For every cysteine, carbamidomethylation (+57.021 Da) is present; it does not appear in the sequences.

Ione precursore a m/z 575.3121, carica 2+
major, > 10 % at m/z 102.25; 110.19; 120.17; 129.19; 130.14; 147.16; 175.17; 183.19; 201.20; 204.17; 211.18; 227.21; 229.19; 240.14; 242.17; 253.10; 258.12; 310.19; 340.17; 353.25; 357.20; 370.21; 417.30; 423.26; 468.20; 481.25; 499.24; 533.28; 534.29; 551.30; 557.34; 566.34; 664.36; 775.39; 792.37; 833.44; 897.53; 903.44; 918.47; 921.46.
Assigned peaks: y1-H2O = 129.19, y1 = 147.16, a2 = 201.20, b2-H2O = 211.18, b2 = 229.19, y2 = 310.19, b3-H2O = 340.17, y3 = 423.26, b4-H2O = 468.20, y4-H2O = 533.28, y4-NH3 = 534.29, y4 = 551.30, parent-H2O^2 = 566.34, y5 = 664.36, y6-NH3 = 775.39, y6 = 792.37, y7-H2O = 903.44, y7 = 921.46
Best hit: EVEQLQIYK (prob. 0.99)
Modifications: none
Chemical formula: C52H84N12O17
Theoretical neutral mass: 1148.6077 Da
Precursor mass error: +1.7 ppm
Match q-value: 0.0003
Protein: Uncharacterized protein (SPN3US_0180, G5DES3)
Position in protein: 52-60
Taxon: Salmonella phage
Residues whose order the peaks leave open: E1-V2

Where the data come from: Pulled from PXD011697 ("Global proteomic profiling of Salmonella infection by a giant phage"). The sample comes from Salmonella phage SPN3US. Sample conditions: material: cells; medium: M9CA medium with glucose. Digestion of the proteins employed trypsin. Measurements were performed with Orbitrap Fusion Lumos as the instrument. Fragment masses are of low resolution, good to about 0.5 m/z.